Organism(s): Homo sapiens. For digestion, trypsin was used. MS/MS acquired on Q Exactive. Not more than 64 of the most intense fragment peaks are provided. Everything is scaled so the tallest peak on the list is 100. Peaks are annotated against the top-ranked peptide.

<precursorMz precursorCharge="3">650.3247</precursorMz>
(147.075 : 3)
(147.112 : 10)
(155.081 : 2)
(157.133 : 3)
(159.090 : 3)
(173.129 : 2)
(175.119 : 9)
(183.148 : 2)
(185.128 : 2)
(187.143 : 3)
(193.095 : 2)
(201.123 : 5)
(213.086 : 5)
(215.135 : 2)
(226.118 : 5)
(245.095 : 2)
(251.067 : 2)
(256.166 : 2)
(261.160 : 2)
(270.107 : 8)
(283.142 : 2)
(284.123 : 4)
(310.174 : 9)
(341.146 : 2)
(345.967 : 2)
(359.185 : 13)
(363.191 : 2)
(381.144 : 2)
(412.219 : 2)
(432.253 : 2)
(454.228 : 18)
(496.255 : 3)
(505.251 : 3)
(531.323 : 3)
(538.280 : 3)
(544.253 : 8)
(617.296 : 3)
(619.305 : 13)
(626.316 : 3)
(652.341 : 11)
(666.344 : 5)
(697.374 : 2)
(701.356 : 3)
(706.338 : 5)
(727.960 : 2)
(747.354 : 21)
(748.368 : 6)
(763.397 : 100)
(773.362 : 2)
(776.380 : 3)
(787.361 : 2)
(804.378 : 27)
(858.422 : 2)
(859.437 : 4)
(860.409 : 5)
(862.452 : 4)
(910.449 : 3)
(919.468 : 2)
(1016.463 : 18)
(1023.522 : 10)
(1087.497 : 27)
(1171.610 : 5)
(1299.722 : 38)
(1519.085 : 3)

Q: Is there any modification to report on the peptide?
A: The answer is no.

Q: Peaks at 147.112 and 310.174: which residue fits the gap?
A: The spacing comes out at 163.062. That corresponds to tyrosine (Y), residue mass 163.063.

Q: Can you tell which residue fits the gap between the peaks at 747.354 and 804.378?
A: Gap 57.024: glycine (G), residue mass 57.021.

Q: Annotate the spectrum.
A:
ion	m/z
y1 +K	147.112
y2 +Y	310.174
y4 +LD	538.280
y6 +GA	666.344
y7 +P	763.397
y8 +V	862.452
b3 +RMA	359.185
b5 +PY	619.305
b6 +Q	747.354
b7 +G	804.378
b9 +PD	1016.463
b10 +A	1087.497
b10(2+)	544.253
b14(2+)	706.338
b7-17	787.361
a7	776.380
int. GP	155.081
int. AL-28	157.133
int. AL	185.128
int. PD	213.086
int. PGA	226.118
int. GPD	270.107
int. QGP	283.142
int. PDA	284.123
int. GPDA	341.146
int. PGALD	454.228

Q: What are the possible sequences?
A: RMAPYQGPDAVPGALDYK (0.99)

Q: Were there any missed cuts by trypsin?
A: The peptide has 1, after R1.

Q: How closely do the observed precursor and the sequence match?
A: From the calculated m/z, 650.3244, an error of +0.5 ppm follows.

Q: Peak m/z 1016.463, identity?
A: m/z 1016.463 is identified as b9, representing the first 9 residues (RMAPYQGPD), charge 1+.

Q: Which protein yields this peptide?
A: Alpha-actinin-4 (ACTN4, O43707), residues 882 to 899.